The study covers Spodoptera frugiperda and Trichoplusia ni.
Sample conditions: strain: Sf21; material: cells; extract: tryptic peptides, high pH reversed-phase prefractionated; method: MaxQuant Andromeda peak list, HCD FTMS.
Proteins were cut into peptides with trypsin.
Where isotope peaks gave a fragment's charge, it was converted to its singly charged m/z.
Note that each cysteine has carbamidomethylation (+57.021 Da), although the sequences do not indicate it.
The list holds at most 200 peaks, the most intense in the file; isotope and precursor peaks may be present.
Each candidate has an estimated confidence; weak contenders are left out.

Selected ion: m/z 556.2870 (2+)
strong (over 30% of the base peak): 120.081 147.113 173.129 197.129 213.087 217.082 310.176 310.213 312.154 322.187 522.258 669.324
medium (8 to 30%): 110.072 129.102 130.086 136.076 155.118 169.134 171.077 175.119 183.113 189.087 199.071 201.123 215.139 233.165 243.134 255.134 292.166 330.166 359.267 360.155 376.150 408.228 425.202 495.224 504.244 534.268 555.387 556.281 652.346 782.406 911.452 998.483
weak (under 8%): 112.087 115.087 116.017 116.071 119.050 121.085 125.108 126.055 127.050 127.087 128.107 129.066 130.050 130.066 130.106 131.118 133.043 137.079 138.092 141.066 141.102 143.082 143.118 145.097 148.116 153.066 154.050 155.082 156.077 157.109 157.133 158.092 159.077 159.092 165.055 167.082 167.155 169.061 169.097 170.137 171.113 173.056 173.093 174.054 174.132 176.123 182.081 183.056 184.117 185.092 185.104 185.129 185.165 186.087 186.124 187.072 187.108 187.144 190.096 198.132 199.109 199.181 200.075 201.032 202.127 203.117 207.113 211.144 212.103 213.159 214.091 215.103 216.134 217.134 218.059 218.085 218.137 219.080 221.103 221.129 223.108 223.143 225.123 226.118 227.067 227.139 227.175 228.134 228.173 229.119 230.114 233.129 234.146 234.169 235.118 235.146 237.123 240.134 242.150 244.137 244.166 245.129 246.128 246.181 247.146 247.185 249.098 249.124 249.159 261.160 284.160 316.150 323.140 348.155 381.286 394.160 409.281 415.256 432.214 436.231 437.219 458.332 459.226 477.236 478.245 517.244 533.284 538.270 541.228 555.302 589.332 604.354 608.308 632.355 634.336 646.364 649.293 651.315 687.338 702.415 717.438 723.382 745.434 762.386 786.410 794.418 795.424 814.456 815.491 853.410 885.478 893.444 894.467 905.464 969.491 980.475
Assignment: LSEIFPDYK
Probability: 0.99
Other candidates: none found
Chemical formula: C53H78N10O16 | Precursor mass error: -0.3 ppm | Bond coverage: 8 of 8 | Observed mass: 1110.559 Da | Order not fixed by the main ion series: none
Peak assignments: imm F = 120.081, imm F isotope = 121.085, y1-H2O = 129.102, y1-NH3 = 130.086, imm Y = 136.076, imm Y isotope = 137.079, y1 = 147.113, y1 isotope = 148.116, a2 = 173.129, a2 isotope = 174.132, b2-H2O = 183.113, b2-H2O isotope = 184.117, int(PD-CO) = 185.092, int(SE-CO) = 189.087, int(SE-H2O) = 199.071, int(SE-H2O) isotope = 200.075, b2 = 201.123, b2 isotope = 202.127, int(PD) = 213.087, int(PD) isotope = 214.091, int(EI-CO) = 215.139, int(SE) = 217.082, int(FP-CO) = 217.134, int(SE) isotope = 218.085, int(FP-CO) isotope = 218.137, int(EI-H2O) = 225.123, int(IF-CO) = 233.165, int(IF-CO) isotope = 234.169, int(EI) = 243.134, int(EI) isotope = 244.137, int(FP) = 245.129, int(IF) = 261.160, y2-H2O = 292.166, y2 = 310.176, b3-H2O = 312.154, b3 = 330.166, int(FPD) = 360.155, int(PDY) = 376.150, y3 = 425.202, int(SEIF) = 477.236, y4-H2O = 504.244, y4 = 522.258, y5-H2O = 651.315, y5 = 669.324, y6 = 782.406, y7-H2O = 893.444, y7 = 911.452, y8-H2O = 980.475, y8 = 998.483